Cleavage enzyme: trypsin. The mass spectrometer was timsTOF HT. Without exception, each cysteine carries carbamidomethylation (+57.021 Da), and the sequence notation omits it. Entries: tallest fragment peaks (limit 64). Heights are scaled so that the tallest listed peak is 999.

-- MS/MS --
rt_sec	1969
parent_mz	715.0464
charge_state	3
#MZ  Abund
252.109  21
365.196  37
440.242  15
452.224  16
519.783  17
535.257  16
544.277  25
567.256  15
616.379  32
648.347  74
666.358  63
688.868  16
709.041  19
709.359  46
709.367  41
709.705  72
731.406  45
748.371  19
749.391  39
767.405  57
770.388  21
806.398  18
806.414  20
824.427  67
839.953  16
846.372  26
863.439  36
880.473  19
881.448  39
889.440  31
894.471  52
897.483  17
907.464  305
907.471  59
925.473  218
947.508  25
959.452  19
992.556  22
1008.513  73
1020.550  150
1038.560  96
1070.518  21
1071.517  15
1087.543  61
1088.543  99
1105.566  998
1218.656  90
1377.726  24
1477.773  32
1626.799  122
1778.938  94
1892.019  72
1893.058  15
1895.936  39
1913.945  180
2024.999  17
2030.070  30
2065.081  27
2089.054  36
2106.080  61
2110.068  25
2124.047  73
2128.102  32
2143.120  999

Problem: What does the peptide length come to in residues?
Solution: A total of 19 residues.

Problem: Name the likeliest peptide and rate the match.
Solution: NHLTSLTGTLPNYDNNKLK, probability 0.98

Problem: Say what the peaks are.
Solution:
* 616.38 = y_5
* 731.41 = y_6 +D
* 894.47 = y_7 +Y
* 1008.51 = y_8 +N
* 1105.57 = y_9 +P
* 1218.66 = y_10 +L
* 688.87 = y_12++ +GT
* 1477.77 = y_13 +T
* 1778.94 = y_16 +TSL
* 1892.02 = y_17 +L
* 252.11 = b_2 +NH
* 365.20 = b_3 +L
* 666.36 = b_6 +TSL
* 767.41 = b_7 +T
* 824.43 = b_8 +G
* 925.47 = b_9 +T
* 1038.56 = b_10 +L
* 519.78 = b_10++
* 1088.54 = y_9-NH3
* 544.28 = y_9-H2O++
* 881.45 = y_16-NH3++
* 648.35 = b_6-H2O
* 749.39 = b_7-H2O
* 806.41 = b_8-H2O
* 907.46 = b_9-H2O
* 1020.55 = b_10-H2O
* 897.48 = a_9
* 709.04 = parent-H2O+++
* 709.37 = parent-NH3+++
* 2143.12 = parent
* 709.71 = parent-NH3+++ M+1

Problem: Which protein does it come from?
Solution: T9SS C-terminal target domain-containing protein (D1631_17415, A0A3M7TKL3), residues 120 to 138 (shared; other genes: 1).

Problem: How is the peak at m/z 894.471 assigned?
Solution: Assignment for m/z 894.471: y_7, i.e. the last 7 residues (YDNNKLK), charge 1+.

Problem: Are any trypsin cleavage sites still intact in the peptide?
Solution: 1 in total, after K17.